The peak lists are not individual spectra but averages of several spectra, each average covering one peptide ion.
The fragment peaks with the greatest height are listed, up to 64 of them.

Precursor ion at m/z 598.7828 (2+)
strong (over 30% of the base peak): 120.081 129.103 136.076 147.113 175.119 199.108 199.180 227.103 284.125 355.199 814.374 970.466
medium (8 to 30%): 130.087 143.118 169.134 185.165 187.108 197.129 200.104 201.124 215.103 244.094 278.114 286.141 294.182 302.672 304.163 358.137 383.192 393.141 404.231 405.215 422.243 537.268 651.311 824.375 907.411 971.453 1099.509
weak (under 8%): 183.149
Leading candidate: PEGVYNDQFK (confidence 99%)
Monoisotopic mass: 1195.5510 Da; Explained intensity: 73%
Fragment assignments: 120.081: immonium F, 129.103: y1-H2O, 130.087: y1-NH3, 136.076: immonium Y, 147.113: y1, 199.108: a2, 227.103: b2, 244.094: internal DQ, 278.114: internal YN, 284.125: b3, 286.141: internal EGV, 294.182: y2, 355.199: a4, 358.137: internal NDQ, 383.192: b4, 393.141: internal YND, 404.231: y3-H2O, 405.215: y3-NH3, 422.243: y3, 537.268: y4, 651.311: y5, 814.374: y6, 970.466: y8, 971.453: y8 isotope, 1099.509: y9

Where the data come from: In terms of species, the sample is from Escherichia coli. Fragmentation was carried out by HCD.